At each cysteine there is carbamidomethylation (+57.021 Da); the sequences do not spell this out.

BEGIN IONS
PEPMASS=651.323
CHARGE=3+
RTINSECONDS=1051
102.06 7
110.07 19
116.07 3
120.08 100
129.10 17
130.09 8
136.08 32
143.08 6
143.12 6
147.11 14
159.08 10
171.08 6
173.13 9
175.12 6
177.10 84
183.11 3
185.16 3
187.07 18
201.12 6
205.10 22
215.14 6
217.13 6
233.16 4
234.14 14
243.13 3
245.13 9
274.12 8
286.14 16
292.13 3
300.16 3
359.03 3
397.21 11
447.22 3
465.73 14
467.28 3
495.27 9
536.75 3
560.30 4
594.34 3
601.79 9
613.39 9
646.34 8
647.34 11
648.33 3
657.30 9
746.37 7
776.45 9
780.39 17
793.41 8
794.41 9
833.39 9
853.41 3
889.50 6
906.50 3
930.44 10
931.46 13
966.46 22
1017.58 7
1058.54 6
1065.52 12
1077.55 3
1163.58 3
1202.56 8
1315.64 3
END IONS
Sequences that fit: {"GFSTPFLHVGYSYVYSK": 0.99}
Mods: none
Formula: C95H130N20O25
Calculated mass: 1950.9516 Da
Explained intensity: 64%
Backbone bonds with an ion: 10 of 16
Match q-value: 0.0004
Labelled peaks:
- y1, 147.11
- y2, 234.14
- y3, 397.21
- y6, 746.37
- y8, 966.46
- y9, 1065.52
- y10, 1202.56
- y10^2, 601.79
- y13^2, 780.39
- b2, 205.10
- b3, 292.13
- y1-H2O, 129.10
- y1-NH3, 130.09
- b3-H2O, 274.12
- a2, 177.10
- int(PF-CO), 217.13
- int(PF), 245.13
- int(STP), 286.14
- int(PFLH), 495.27
- int(PFLHV), 594.34
- immonium H, 110.07
- immonium F, 120.08
- immonium Y, 136.08

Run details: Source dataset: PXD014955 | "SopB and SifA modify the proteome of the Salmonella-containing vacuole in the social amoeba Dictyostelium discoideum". The study's record names Dictyostelium discoideum and Salmonella enterica subsp. enterica serovar Typhimurium str. 14028S. Conditions of this sample: fraction: gel slice 3. Proteolysis was carried out with trypsin. The peptide ions were fragmented by HCD; the mass spectrometer was Q Exactive.